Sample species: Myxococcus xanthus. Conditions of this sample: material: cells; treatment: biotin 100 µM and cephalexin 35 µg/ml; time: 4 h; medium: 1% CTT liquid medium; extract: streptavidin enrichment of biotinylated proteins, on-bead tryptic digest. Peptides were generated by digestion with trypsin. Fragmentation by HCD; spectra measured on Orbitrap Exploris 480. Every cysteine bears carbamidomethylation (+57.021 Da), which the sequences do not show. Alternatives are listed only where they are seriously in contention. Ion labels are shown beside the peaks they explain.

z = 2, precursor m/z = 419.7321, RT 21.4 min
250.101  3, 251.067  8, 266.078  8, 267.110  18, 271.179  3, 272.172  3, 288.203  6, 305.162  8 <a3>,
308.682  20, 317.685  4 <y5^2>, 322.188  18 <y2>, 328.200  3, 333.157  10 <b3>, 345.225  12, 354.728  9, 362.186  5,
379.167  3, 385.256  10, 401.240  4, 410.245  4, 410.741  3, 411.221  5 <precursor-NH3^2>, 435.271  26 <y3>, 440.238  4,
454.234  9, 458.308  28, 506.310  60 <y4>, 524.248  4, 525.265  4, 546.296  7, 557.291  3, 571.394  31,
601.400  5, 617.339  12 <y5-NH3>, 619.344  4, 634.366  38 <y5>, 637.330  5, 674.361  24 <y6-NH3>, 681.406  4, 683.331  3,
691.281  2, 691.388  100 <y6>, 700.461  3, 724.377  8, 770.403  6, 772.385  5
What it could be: {"FGQALFR": "almost certain"}
Molecular formula: C40H59N11O9; Intensity explained: 54%; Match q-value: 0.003; Precursor neutral mass: 837.450 Da